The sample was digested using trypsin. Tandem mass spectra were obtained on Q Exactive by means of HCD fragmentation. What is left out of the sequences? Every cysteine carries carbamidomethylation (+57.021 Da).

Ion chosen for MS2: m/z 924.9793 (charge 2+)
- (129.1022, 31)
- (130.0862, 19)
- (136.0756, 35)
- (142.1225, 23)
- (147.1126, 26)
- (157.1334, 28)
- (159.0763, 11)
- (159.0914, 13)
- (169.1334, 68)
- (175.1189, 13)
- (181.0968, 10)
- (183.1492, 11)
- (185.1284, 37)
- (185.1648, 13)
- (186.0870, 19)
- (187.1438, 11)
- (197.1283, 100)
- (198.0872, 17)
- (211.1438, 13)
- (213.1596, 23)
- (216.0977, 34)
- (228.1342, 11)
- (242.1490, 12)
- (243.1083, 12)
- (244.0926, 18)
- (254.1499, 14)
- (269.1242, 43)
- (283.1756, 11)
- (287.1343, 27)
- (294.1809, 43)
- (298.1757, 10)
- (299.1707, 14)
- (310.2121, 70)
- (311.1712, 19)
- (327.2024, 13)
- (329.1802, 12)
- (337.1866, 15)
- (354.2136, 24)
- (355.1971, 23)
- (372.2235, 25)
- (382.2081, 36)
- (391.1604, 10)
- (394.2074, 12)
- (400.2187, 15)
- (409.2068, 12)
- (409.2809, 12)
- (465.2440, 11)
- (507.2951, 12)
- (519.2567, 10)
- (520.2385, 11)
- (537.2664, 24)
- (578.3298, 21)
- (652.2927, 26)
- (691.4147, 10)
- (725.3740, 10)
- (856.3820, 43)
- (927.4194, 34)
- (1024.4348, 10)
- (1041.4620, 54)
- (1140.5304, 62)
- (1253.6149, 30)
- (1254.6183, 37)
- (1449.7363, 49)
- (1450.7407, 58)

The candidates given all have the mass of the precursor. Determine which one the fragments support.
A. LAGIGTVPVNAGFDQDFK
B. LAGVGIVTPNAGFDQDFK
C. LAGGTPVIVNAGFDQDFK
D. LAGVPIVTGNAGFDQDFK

C
Matching b and y ions: 11 for A, 10 for B, 16 for C and 10 for D.

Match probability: 99%
Peak labels:
  129.1022 y1-H2O
  130.0862 y1-NH3
  147.1126 y1
  157.1334 a2
  159.0763 internal GT
  169.1334 internal PV-CO
  185.1284 b2
  185.1648 internal VI-CO
  186.0870 internal NA
  197.1283 internal PV
  198.0872 internal GGT-H2O
  213.1596 internal VI
  216.0977 internal GGT
  242.1490 b3
  243.1083 internal NAG
  244.0926 internal DQ
  287.1343 internal AGGT
  294.1809 y2
  298.1757 internal TPV
  299.1707 b4
  310.2121 internal PVI
  327.2024 internal IVN
  355.1971 internal GTPV
  372.2235 a5
  382.2081 b5-H2O
  391.1604 internal FDQ
  400.2187 b5
  409.2068 y3
  409.2809 internal PVIV
  519.2567 y4-H2O
  520.2385 y4-NH3
  537.2664 y4
  578.3298 b7-H2O
  652.2927 y5
  691.4147 b8-H2O
  725.3740 y13++
  856.3820 y7
  927.4194 y8
  1024.4348 y9-NH3
  1041.4620 y9
  1140.5304 y10
  1253.6149 y11
  1254.6183 y11 M+1
  1449.7363 y13
  1450.7407 y13 M+1